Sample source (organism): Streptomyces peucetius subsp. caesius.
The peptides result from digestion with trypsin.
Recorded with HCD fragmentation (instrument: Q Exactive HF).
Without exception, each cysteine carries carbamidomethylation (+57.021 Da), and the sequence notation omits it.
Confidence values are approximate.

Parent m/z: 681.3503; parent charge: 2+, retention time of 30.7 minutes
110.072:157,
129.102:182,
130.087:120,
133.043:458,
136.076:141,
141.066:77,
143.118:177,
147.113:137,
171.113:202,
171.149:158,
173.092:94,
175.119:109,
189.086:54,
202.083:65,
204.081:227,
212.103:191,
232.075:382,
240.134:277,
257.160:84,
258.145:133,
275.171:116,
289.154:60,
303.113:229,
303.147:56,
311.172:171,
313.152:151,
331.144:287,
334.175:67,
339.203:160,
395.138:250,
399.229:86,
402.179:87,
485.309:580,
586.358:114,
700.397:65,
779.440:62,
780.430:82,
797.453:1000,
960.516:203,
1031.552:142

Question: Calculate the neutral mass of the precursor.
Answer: 1360.686 Da, found by subtracting 1.00728 from the m/z and multiplying the difference by 2.

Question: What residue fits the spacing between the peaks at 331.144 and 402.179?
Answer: The gap equals 71.035 and corresponds to alanine (A), which has a residue mass of 71.037.

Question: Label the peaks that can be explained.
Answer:
147.113,y1 +K
275.171,y2 +Q
485.309,y4 +PL
586.358,y5 +T
700.397,y6 +N
797.453,y7 +P
399.229,y7^2
960.516,y8 +Y
1031.552,y9 +A
171.113,b2 +VA
331.144,b3 +C
402.179,b4 +A
129.102,y1-18
130.087,y1-17
257.160,y2-18
258.145,y2-17
779.440,y7-18
780.430,y7-17
143.118,a2
303.147,a3
204.081,int(AC-28)
212.103,int(PN)
232.075,int(AC)
303.113,int(ACA)
313.152,int(PNT)
339.203,int(PLQ)
395.138,int(CAY)
133.043,C(cam) immonium
136.076,Y immonium

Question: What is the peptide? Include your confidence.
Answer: {"VACAYPNTPLQK": "99%"}

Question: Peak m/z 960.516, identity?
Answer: What appears at m/z 960.516 is y8, namely the last 8 residues (YPNTPLQK), charge 1+.